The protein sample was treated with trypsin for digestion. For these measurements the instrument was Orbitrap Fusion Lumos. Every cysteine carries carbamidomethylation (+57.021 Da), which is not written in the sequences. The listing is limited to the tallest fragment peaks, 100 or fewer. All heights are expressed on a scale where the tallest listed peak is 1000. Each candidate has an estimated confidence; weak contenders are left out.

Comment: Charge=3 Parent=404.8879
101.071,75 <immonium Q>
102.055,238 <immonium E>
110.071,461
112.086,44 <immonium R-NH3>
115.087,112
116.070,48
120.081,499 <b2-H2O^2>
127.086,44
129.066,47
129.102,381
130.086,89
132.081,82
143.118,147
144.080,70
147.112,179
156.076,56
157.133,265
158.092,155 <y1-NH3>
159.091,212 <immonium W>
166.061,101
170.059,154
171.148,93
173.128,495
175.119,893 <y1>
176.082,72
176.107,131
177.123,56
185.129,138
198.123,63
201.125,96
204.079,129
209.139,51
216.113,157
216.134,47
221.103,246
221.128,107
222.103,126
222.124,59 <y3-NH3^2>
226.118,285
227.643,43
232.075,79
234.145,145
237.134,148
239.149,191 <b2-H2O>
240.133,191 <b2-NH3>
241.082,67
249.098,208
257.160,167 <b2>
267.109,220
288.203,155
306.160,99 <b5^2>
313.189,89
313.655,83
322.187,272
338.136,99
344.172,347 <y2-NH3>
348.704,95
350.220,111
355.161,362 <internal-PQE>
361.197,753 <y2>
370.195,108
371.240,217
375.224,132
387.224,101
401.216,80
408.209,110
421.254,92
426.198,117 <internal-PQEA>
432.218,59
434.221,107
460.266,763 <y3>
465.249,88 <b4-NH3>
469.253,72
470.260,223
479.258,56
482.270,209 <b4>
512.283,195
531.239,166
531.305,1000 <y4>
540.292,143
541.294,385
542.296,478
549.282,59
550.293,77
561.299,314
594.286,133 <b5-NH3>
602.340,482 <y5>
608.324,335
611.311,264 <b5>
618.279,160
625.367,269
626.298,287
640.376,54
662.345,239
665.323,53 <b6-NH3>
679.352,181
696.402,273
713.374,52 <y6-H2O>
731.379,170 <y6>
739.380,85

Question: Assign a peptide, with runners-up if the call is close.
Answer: KQPQEAAVWR
Assignment confidence: 0.99

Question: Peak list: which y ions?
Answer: y1, y2, y3, y4, y5 and y6.